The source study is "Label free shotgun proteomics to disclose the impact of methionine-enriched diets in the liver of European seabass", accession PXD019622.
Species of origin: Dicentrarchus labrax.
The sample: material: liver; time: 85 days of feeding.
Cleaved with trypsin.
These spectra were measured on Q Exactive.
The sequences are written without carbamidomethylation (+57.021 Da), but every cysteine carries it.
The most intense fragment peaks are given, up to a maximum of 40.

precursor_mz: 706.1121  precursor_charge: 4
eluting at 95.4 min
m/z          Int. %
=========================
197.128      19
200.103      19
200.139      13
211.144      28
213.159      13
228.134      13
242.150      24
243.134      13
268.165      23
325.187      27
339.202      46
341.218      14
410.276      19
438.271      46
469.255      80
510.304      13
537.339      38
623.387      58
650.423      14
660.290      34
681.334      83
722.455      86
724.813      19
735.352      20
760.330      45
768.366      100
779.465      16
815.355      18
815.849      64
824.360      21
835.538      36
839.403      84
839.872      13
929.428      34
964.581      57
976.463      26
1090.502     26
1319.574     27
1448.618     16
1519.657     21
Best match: GKPVAGIVIEPIQAEGGDNHASPDFFR - 0.99
Monoisotopic mass: 2820.4195 Da
Bond coverage: 15 of 26
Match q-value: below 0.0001
Source protein: 4-aminobutyrate aminotransferase, mitochondrial (abat, A0A8C4DWV3)
Measured neutral mass: 2820.419 Da
Residues whose order the peaks leave open: G1-G6, P11-I12, G16-D18, P23-D24, F25-R27
Fragment matches:
ion	m/z
y6	768.37
b8	722.46
y7	839.40
y5	681.33
y3	469.26
y15-NH3++	815.85
b7	623.39
b10	964.58
internal-PVAGI	438.27
internal-PIQ	339.20
y14++	760.33
internal-PVAGIV	537.34
b9	835.54
y17++	929.43
y12++	660.29
internal-PI	211.14
y12	1319.57
internal-PVAG	325.19
y8	976.46
y9	1090.50
internal-IQ	242.15
internal-PVA	268.17
y15++	824.36
y14	1519.66
y13++	724.81
internal-QA	200.10
internal-PV	197.13
y15-H2O++	815.36
y13	1448.62
internal-VAGI	341.22
internal-IE	243.13
b6	510.30
internal-IV	213.16
internal-VAG	228.13